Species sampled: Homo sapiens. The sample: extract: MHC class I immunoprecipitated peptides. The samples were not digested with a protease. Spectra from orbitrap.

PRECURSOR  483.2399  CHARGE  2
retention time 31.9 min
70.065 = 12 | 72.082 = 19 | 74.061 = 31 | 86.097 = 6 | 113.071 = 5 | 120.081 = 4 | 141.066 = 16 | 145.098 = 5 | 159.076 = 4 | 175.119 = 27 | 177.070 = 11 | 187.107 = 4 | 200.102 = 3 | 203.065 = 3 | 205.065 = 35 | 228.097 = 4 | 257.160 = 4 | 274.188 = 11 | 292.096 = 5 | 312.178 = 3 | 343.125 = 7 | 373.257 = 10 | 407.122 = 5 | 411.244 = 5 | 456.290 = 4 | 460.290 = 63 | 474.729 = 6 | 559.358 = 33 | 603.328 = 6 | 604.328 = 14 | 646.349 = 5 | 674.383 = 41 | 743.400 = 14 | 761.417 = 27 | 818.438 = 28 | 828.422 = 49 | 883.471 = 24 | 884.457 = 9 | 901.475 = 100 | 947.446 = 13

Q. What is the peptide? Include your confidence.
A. M[Oxidation]GSDVSVVR (secure)

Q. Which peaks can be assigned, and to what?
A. 72.082 [immonium V], 141.066 [b2-CH4SO], 175.119 [y1], 177.070 [a2], 187.107 [internal-VS], 203.065 [internal-SD], 205.065 [b2], 228.097 [b3-CH4SO], 257.160 [y2-NH3], 274.188 [y2], 292.096 [b3], 343.125 [b4-CH4SO], 373.257 [y3], 407.122 [b4], 460.290 [y4], 474.729 [precursor-NH3++], 559.358 [y5], 674.383 [y6], 743.400 [y7-H2O], 761.417 [y7], 818.438 [y8]

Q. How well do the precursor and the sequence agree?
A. Calculated m/z 483.2397 implies an error of +0.5 ppm.